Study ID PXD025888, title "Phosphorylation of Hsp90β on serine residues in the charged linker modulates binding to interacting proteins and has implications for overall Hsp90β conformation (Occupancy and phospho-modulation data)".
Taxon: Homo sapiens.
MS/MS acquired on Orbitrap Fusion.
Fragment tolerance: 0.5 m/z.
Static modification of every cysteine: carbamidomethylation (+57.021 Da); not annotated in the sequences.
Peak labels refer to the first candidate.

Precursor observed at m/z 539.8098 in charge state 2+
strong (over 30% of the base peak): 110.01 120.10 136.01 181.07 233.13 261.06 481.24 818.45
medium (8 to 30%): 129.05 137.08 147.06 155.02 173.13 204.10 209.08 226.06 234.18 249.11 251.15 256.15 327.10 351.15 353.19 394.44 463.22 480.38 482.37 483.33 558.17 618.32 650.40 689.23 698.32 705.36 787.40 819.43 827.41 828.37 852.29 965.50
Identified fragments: {"imm H": 110.01, "imm F": 120.10, "y1": 155.02, "a2": 233.13, "y2": 256.15, "b2": 261.06, "y6++": 353.19, "y4": 481.24, "y4 isotope": 482.37, "y5": 618.32, "y6": 705.36, "y7": 818.45, "y7 isotope": 819.43, "y8": 965.50}
Plausible peptides:
  LFLSHPQTK(+8.01)	confident
Modifications: a heavy SILAC label on K9 | Chemical formula: C44[13C]6H79N11[15N]2O13 | Calculated monoisotopic mass: 1077.6062 Da | Precursor mass error: -1.1 ppm | Cleavages seen: 7 of 8 | Taxon: Homo sapiens